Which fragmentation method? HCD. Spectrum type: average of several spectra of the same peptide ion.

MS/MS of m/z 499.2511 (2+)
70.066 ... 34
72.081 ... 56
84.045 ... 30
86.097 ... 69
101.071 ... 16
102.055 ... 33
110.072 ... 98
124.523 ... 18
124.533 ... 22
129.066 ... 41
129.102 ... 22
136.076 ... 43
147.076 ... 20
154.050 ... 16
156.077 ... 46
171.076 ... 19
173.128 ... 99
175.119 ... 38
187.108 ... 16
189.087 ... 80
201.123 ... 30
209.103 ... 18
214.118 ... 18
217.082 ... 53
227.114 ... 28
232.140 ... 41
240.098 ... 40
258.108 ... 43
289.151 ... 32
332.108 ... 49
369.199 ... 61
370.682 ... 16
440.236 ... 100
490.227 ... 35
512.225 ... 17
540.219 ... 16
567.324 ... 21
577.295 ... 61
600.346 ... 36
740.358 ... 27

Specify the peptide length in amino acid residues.
Number of residues: 9.

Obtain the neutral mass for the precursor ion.
Applying (m/z − 1.00728) × 2 yields 996.488 Da.

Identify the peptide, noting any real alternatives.
* SEDVVQLAH: 99%

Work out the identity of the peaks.
imm(V) (72.081) | imm(E-H2O) (84.045) | imm(L/I) (86.097) | imm(Q) (101.071) | imm(E) (102.055) | imm(H) (110.072) | y1 (156.077) | a2 (189.087) | y2-H2O (209.103) | b2 (217.082) | y2 (227.114) | b3 (332.108) | y5 (567.324)

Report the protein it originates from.
UDP-N-acetylenolpyruvoylglucosamine reductase (murB, P08373), residues 300 to 308.

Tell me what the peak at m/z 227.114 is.
The peak at m/z 227.114 is y2: the last 2 residues (AH), charge 1+.

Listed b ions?
b2 and b3.